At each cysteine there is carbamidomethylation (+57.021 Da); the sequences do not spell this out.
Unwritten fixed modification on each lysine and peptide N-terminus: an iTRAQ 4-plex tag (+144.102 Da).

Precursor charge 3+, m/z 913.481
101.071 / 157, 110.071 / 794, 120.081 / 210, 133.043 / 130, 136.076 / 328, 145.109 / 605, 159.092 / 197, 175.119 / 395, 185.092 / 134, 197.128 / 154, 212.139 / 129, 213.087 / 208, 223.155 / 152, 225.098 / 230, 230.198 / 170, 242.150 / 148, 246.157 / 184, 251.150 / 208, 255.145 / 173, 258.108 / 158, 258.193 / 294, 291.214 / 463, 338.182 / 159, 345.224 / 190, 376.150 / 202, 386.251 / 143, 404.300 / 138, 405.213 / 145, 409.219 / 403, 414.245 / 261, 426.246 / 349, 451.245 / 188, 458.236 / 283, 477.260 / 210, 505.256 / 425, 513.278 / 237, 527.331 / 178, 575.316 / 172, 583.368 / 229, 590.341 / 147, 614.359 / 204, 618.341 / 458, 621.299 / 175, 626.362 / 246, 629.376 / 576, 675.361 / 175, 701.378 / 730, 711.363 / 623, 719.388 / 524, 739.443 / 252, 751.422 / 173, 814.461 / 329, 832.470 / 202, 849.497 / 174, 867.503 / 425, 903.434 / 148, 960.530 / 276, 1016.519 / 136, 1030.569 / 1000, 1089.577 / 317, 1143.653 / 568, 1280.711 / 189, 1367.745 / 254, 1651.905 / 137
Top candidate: LQVEHPVTEMITGTDLVEWQLR
Probability: 60%
Neutral mass: 2737.421 Da
Peaks accounted for: {"b8-H2O": 1030.569, "immonium H": 110.071, "cleaved tag": 145.109, "y1": 175.119, "b1": 258.193, "b4": 614.359, "immonium W": 159.092, "b5": 751.422, "a1": 230.198, "immonium Q": 101.071, "b2": 386.251}

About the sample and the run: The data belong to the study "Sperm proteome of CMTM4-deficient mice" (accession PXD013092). Organism: Mus musculus. Recorded for this sample: material: sperm; itraq mix: Cmtm4 knockout and wild type. Protease used: trypsin. Mass spectrometer: Q Exactive.